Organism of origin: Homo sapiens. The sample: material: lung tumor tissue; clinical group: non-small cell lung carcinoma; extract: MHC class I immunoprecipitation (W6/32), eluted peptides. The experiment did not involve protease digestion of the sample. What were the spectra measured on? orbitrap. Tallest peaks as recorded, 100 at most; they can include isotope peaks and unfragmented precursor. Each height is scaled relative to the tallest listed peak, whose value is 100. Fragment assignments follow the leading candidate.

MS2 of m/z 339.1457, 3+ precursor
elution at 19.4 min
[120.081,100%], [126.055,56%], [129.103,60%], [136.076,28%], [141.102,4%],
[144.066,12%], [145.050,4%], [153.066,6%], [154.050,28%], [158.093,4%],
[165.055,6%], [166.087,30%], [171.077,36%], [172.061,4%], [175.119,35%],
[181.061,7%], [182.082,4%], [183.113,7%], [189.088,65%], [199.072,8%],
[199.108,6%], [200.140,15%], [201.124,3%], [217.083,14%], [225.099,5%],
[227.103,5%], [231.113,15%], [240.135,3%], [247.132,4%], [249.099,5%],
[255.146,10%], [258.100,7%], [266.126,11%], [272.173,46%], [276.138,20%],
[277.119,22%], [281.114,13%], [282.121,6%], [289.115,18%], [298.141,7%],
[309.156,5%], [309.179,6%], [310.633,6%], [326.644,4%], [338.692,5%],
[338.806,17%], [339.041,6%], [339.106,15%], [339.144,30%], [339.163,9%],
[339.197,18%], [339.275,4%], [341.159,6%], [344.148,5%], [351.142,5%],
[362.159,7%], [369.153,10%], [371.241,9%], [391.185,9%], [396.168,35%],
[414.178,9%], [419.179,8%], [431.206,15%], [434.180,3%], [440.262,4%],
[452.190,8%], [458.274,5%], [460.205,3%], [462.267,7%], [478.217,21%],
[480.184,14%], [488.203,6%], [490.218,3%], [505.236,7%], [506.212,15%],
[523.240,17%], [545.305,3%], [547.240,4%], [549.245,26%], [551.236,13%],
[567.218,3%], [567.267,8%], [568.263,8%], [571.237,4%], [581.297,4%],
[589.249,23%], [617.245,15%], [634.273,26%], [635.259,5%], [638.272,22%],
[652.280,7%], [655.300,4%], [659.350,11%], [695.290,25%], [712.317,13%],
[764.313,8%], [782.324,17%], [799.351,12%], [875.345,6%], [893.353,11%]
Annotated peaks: 166.087 -> y(1), 431.206 -> y(3), 568.263 -> y(4), 655.300 -> y(5), 712.317 -> y(6), 799.351 -> y(7), 217.083 -> b(2), 277.119 -> y(2)-17, 414.178 -> y(3)-17, 551.236 -> y(4)-17, 638.272 -> y(5)-17, 695.290 -> y(6)-17, 782.324 -> y(7)-17, 199.072 -> b(2)-18, 567.218 -> b(6)-18, 189.088 -> a(2), 282.121 -> internal GSH, 344.148 -> internal SHH-18, 362.159 -> internal SHH, 369.153 -> internal SGSH, 419.179 -> internal GSHH, 490.218 -> internal SHHQ, 120.081 -> imm F
Candidate sequences:
1) SESGSHHQF (confidence 99%)
Chemical formula: C42H58N14O16
Intensity explained: 31%
Backbone bonds with an ion: 6 of 8
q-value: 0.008
Measured neutral mass: 1014.415 Da